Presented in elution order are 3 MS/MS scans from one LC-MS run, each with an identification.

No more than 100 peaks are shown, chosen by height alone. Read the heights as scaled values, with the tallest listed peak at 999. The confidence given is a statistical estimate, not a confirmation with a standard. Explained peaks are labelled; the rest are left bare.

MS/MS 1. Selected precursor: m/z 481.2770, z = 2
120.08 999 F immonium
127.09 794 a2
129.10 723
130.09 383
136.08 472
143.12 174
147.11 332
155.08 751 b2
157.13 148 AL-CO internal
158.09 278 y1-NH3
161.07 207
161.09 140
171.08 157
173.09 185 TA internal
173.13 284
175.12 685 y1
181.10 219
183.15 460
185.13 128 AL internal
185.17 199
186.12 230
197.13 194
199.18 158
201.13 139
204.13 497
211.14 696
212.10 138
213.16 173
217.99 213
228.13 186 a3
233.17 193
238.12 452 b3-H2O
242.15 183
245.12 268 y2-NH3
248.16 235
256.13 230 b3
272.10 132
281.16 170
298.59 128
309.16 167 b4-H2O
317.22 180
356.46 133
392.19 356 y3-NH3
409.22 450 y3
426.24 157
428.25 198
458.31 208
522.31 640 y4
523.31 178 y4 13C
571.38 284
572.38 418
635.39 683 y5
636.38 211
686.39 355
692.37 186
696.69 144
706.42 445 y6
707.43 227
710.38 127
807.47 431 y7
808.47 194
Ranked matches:
1) GPTALIFSR	99%
Mods: none
Precursor neutral mass: 960.539 Da

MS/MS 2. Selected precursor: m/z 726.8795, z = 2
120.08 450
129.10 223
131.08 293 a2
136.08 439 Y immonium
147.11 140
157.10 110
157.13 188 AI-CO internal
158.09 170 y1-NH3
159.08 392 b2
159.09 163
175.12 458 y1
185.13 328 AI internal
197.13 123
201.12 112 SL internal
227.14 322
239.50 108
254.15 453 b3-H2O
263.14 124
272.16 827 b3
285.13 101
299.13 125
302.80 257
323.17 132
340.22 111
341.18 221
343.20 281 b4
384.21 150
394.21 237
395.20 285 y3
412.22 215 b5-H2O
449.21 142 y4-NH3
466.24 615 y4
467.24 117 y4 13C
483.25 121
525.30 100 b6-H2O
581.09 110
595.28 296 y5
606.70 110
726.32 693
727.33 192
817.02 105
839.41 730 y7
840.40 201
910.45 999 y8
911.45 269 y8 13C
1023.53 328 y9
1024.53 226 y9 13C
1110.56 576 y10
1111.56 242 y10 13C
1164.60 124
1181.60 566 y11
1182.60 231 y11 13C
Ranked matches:
1) SAIASLALMEAGYR	99%
Mods: none
Precursor neutral mass: 1451.744 Da

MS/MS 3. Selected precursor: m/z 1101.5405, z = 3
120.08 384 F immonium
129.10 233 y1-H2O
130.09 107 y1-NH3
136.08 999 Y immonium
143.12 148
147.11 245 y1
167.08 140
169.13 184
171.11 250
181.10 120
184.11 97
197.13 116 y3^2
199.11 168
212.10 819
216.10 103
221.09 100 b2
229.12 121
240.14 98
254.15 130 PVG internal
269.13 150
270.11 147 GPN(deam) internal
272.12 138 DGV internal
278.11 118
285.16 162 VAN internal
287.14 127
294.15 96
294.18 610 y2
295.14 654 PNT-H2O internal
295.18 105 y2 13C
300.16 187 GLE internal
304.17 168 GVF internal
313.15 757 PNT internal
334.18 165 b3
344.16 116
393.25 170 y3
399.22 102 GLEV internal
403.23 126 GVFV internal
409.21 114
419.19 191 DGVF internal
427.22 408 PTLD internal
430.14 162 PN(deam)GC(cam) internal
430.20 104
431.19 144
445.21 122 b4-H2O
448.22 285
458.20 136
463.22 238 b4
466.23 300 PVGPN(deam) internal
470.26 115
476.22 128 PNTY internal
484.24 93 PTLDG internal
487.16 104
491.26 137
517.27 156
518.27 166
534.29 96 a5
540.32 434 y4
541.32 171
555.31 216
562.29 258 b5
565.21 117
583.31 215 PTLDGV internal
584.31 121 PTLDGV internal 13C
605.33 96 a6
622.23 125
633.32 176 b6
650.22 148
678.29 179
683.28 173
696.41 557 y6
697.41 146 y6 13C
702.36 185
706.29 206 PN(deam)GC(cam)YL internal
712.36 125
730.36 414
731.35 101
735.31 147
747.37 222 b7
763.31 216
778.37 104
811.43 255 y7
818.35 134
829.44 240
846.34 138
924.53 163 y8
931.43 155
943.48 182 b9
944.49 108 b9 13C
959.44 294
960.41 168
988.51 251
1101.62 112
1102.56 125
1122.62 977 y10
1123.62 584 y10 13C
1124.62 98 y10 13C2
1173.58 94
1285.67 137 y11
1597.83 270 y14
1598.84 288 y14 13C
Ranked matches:
1) YGLEVANPVGPN(deam)GC(cam)YLPNTYPTLDGVFVFK	85%
Mods: deamidation on N12 and carbamidomethylation on C14
Precursor neutral mass: 3301.600 Da

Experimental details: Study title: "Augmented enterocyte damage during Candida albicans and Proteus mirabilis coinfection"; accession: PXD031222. Species in the dataset: Candida albicans and Proteus mirabilis HI4320. Sample conditions: strain: HI4320; medium: KBM cell culture medium; treatment: none (unconditioned medium); time: 5 h. The peptides result from digestion with trypsin. The measurements were made on Q Exactive HF.